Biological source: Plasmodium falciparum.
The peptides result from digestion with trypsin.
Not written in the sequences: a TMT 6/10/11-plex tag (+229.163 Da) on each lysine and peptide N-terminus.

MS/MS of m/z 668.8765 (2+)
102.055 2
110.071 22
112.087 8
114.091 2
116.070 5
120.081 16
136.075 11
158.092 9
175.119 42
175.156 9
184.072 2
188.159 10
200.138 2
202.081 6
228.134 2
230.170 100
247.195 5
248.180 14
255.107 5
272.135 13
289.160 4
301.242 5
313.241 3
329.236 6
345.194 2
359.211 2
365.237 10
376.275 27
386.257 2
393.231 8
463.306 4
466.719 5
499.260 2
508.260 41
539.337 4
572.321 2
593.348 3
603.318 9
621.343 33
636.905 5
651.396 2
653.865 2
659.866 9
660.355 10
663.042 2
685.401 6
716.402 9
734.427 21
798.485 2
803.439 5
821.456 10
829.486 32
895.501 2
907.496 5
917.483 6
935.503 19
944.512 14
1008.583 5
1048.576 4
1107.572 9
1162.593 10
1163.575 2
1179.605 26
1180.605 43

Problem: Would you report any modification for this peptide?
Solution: No, none.

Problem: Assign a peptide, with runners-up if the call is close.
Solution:
1) YDLISNINR: very high, 99%

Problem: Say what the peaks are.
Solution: 112.087: immonium R-NH3, 136.075: immonium Y, 158.092: y1-NH3, 175.119: y1, 184.072: internal SN-H2O, 200.138: internal NI-CO, 202.081: internal SN, 228.134: internal NI, 230.170: cleaved tag, 272.135: y2-NH3, 289.160: y2, 365.237: a1, 393.231: b1, 499.260: y4-NH3, 508.260: b2, 593.348: a3, 603.318: y5, 621.343: b3, 659.866: p-H2O²⁺, 660.355: p-NH3²⁺, 716.402: y6, 734.427: b4, 803.439: b5-H2O, 821.456: b5, 829.486: y7, 917.483: b6-H2O, 935.503: b6, 944.512: y8, 1048.576: b7

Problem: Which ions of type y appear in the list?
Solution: y1, y2, y5, y6, y7 and y8.

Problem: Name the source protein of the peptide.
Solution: Uncharacterized protein (PF3D7_1241200, Q8I517), residues 899 to 907.